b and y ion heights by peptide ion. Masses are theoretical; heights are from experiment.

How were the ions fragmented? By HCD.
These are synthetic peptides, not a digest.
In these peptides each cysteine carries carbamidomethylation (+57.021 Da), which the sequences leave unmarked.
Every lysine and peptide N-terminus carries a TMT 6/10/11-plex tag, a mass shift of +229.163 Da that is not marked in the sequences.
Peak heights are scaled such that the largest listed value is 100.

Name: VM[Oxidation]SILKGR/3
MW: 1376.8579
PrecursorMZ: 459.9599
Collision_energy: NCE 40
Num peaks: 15
175.12 100 y1+
232.14 19 y2+
295.20 6 y3++
329.24 60 b1+
351.74 14 y4++
408.29 70 y5++
451.80 37 y6++
476.27 17 b2+
563.31 17 b3+
589.40 10 y3+
676.39 6 b4+
702.48 14 y4+
789.47 4 b5+
815.57 5 y5+
902.60 13 y6+

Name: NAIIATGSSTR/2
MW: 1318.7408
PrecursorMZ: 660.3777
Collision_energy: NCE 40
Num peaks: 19
175.12 63 y1+
276.17 12 y2+
344.21 75 b1+
363.20 7 y3+
415.25 100 b2+
450.23 5 y4+
507.25 12 y5+
528.33 94 b3+
608.30 11 y6+
641.42 53 b4+
679.34 26 y7+
712.46 29 b5+
792.42 32 y8+
813.50 8 b6+
870.52 5 b7+
905.51 16 y9+
957.56 4 b8+
976.54 16 y10+
1044.59 1 b9+

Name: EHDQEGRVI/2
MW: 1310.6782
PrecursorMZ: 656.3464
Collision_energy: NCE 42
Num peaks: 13
231.17 21 y2+
359.21 65 b1+
370.18 36 b4++
434.70 21 b5++
444.29 73 y4+
463.21 19 b6++
496.27 38 b2+
611.30 100 b3+
701.39 84 y6+
739.36 27 b4+
816.42 18 y7+
868.40 14 b5+
953.48 30 y8+

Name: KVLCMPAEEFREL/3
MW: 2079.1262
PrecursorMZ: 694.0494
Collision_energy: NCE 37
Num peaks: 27
132.10 3 y1+
294.22 20 b1++
343.75 26 b2++
400.29 35 b3++
417.25 3 y3+
480.31 75 b4++
495.75 4 y8++
545.83 35 b5++
564.31 26 y4+
587.43 9 b1+
594.36 4 b6++
629.87 14 b7++
686.50 4 b2+
693.36 11 y5+
694.40 100 b8++
758.92 18 b9++
799.58 5 b3+
822.40 7 y6+
832.45 2 b10++
893.44 11 y7+
959.61 7 b4+
990.49 41 y8+
1090.65 5 b5+
1121.53 8 y9+
1281.56 8 y10+
1394.64 3 y11+
1493.71 2 y12+

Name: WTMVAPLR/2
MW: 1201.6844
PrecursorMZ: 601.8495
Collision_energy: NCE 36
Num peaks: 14
175.12 100 y1+
288.20 6 y2+
385.26 18 y3+
416.25 31 b1+
456.29 15 y4+
517.30 27 b2+
555.36 13 y5+
648.34 63 b3+
686.40 19 y6+
747.41 73 b4+
787.45 62 y7+
818.44 99 b5+
915.50 6 b6+
1028.58 18 b7+

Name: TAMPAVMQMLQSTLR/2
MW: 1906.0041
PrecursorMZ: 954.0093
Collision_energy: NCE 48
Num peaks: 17
175.12 36 y1+
288.20 9 y2+
331.22 100 b1+
389.25 4 y3+
402.26 84 b2+
533.30 56 b3+
604.34 3 y5+
630.35 7 b4+
701.39 44 b5+
717.43 3 y6+
800.45 24 b6+
848.47 2 y7+
931.49 6 b7+
976.52 2 y8+
1059.55 2 b8+
1107.56 2 y9+
1374.72 3 y12+

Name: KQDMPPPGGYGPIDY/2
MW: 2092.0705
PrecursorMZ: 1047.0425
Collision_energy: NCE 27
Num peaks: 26
297.11 3 y2+
507.24 15 y4+
564.27 11 y5+
587.43 8 b1+
626.86 1 b7++
655.37 6 b8++
683.88 10 b9++
715.49 3 b2+
727.33 4 y6+
765.41 29 b10++
793.92 37 b11++
830.51 49 b3+
842.45 6 b12++
898.99 31 b13++
938.43 10 y9+
956.51 100 b14++
961.55 62 b4+
1035.48 19 y10+
1058.61 15 b5+
1132.53 40 y11+
1155.66 3 b6+
1263.57 10 y12+
1309.73 5 b8+
1366.76 6 b9+
1529.82 7 b10+
1586.84 6 b11+